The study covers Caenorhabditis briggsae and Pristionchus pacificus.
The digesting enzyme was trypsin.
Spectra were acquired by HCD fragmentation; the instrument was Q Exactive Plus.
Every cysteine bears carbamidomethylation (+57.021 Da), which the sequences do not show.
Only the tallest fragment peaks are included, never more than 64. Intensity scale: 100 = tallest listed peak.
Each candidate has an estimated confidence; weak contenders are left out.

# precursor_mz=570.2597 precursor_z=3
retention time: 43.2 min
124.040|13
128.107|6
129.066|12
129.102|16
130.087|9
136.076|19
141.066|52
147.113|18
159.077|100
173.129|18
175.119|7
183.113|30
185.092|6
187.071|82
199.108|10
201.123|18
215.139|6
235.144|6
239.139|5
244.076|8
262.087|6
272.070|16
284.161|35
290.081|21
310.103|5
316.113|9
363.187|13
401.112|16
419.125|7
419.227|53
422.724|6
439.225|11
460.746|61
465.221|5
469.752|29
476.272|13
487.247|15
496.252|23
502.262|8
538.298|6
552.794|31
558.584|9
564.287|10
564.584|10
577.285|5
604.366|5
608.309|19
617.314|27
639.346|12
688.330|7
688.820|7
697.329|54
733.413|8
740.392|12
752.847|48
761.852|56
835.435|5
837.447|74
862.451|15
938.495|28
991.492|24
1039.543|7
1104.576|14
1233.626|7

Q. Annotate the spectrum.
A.
a2	159.077
b2	187.071
y12++	761.852
y11++	697.329
y12-H2O++	752.847
y9++	552.794
int(LS-H2O)	183.113
y10++	617.314
y8	991.492
y8++	496.252
int(EC)	290.081
y10-H2O++	608.309
int(LS-CO)	173.129
y1	147.113
int(LS)	201.123
y1-H2O	129.102
int(EEC-H2O)	401.112
int(EC-H2O)	272.070
y7	862.451
y8-H2O++	487.247
y9	1104.576
y3	363.187
y4	476.272
p-NH3+++	564.584
y1-NH3	130.087
b3	316.113
y6	733.413
y10	1233.626
int(EEC)	419.125
y11-H2O++	688.330
y11-NH3++	688.820
int(EC-CO)	262.087
y7-H2O++	422.724
y11+++	465.221
y5	604.366

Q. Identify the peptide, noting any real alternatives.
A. GEECEIEEEKLSEK
How sure: 99%